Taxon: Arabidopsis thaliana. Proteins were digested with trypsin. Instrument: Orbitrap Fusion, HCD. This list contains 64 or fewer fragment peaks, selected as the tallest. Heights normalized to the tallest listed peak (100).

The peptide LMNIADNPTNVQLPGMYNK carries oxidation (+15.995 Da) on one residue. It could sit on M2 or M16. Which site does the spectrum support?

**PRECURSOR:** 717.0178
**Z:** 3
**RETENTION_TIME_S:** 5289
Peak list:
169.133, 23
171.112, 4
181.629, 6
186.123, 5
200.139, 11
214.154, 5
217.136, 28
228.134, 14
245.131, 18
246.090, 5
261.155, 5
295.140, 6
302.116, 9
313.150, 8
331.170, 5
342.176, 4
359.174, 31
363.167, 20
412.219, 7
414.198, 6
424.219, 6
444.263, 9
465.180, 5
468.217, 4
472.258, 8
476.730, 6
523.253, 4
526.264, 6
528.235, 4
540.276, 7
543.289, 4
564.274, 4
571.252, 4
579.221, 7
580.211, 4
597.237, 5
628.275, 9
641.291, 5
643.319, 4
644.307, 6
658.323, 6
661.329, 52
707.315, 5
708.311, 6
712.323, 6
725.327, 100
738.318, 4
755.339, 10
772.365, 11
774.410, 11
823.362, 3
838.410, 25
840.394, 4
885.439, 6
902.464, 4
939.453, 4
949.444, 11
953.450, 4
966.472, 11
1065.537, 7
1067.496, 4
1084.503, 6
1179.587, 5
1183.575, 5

The site is M16, that is, LMNIADNPTNVQLPGM[+15.9949]YNK. The modification must be on M16, not on M2, to fit b3 at 359.174, y6 at 725.327 and y7 at 838.410.

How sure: confident, 99%
Assigned peaks:
- 261.155: y2 +NK
- 424.219: y3 +Y
- 571.252: y4 +M[+15.9949]
- 628.275: y5 +G
- 725.327: y6 +P
- 363.167: y6 2+
- 838.410: y7 +L
- 966.472: y8 +Q
- 1065.537: y9 +V
- 1179.587: y10 +N
- 245.131: b2 +LM
- 359.174: b3 +N
- 472.258: b4 +I
- 543.289: b5 +A
- 658.323: b6 +D
- 772.365: b7 +N
- 1084.503: b10 +PTN
- 1183.575: b11 +V
- 564.274: y5-CH4SO
- 661.329: y6-CH4SO
- 331.170: y6-CH4SO 2+
- 774.410: y7-CH4SO
- 949.444: y8-NH3
- 526.264: b5-NH3
- 641.291: b6-NH3
- 755.339: b7-NH3
- 217.136: a2
- 444.263: a4
- 200.139: internal NI-CO
- 228.134: internal NI
- 246.090: internal MN
- 295.140: internal NPT-H2O
- 302.116: internal PGM[+15.9949]
- 313.150: internal NPT
- 342.176: internal NVQ
- 412.219: internal PTNV
- 414.198: internal NIAD
- 465.180: internal PGM[+15.9949]Y
- 540.276: internal PTNVQ
- 579.221: internal PGM[+15.9949]YN